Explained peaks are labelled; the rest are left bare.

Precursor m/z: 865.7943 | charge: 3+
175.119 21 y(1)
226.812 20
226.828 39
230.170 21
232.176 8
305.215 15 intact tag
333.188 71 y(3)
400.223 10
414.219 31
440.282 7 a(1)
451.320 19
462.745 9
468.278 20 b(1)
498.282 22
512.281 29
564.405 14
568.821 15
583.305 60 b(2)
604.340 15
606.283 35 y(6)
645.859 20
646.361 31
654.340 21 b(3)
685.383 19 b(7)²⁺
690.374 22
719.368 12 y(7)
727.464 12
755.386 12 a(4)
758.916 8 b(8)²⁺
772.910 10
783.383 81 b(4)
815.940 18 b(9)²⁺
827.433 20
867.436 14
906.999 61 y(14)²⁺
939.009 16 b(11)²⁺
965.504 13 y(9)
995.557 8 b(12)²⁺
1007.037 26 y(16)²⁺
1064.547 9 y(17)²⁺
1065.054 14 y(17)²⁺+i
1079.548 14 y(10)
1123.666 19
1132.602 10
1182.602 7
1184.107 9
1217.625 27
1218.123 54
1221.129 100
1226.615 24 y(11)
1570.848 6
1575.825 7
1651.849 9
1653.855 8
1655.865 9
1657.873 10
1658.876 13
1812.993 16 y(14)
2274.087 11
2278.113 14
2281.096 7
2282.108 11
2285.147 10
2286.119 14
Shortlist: {"(tmtpro)-YDAEPGK(tmtpro)FNVFIGTDSAR": 0.99}
Modified residues: a TMTpro tag on the N-terminus and a TMTpro tag on K7
Calculated monoisotopic mass: 2594.3626 Da
Precursor error: -0.6 ppm
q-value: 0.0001
Observed mass: 2594.361 Da
Probably co-isolated: (tmtpro)-QAADHPVIATYPEGLYLK(tmtpro) [z=3] - y(1) 451.320, y(2) 564.405, b(4) 690.374, y(3) 727.464, b(5) 827.433, y(7) 1123.666

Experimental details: Protein digestion was performed with trypsin. Source instrument: Orbitrap Fusion Lumos.